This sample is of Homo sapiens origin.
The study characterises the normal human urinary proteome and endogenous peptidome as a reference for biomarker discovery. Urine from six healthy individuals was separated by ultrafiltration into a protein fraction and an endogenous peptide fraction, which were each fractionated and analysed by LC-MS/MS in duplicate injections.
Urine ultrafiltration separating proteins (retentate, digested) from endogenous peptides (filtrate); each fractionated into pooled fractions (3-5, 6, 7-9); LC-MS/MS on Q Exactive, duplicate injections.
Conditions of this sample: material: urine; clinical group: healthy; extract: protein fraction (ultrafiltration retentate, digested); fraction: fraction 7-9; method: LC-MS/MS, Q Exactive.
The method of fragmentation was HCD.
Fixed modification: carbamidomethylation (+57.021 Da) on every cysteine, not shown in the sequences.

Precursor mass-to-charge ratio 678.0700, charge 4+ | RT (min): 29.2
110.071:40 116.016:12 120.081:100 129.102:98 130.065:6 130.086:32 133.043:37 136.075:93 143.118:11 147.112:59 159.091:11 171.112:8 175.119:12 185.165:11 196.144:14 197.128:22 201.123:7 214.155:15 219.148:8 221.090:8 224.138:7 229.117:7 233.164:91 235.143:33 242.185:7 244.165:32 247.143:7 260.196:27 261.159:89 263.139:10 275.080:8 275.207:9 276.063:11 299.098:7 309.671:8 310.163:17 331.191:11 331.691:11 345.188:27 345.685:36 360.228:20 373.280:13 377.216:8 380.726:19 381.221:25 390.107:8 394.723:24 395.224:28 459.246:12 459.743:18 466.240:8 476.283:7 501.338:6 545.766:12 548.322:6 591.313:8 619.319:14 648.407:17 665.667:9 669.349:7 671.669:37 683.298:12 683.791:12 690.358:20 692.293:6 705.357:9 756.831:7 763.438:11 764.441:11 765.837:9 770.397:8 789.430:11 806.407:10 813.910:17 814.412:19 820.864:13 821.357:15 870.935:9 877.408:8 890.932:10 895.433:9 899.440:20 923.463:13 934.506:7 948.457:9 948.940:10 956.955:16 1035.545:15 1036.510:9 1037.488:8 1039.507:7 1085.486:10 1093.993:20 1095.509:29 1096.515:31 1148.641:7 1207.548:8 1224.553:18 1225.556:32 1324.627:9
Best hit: LFVYGGCDGNSNNYLTKEECLKK (99%)
Precursor mass error: -2.4 ppm; Share of listed intensity explained: 45%; Cleavages seen: 15 of 22; From protein: Kunitz-type protease inhibitor 2 (SPINT2, O43291); Position in protein: 65-87; Observed mass: 2708.251 Da; Residues whose order the peaks leave open: L1-F2, G5-C7, N12-Y14, C20-L21
Fragment annotation: 120.08 -> imm. F, 129.10 -> y1-H2O, 130.09 -> y1-NH3, 133.04 -> imm. C(cam), 136.08 -> imm. Y, 147.11 -> y1, 233.16 -> a2, 261.16 -> b2, 275.08 -> GGC internal, 275.21 -> y2, 360.23 -> b3, 390.11 -> GGCD internal, 548.32 -> y4, 619.32 -> b6-H2O, 770.40 -> y12^2, 806.41 -> y6, 813.91 -> y13^2, 814.41 -> y13^2+i, 870.94 -> y14^2, 890.93 -> y15-NH3^2, 899.44 -> y15^2, 934.51 -> y7, 956.96 -> y16^2, 1035.55 -> y8, 1085.49 -> y19-NH3^2, 1093.99 -> y19^2, 1148.64 -> y9
Likely interfering peptide: QLKEHAVEGDCDFQLLK, 3+, precursor 677.34. Ions: 260.20 -> y2, 373.28 -> y3, 501.34 -> y4, 648.41 -> y5, 763.44 -> y6, 923.46 -> y7, 1095.51 -> y9, 1224.55 -> y10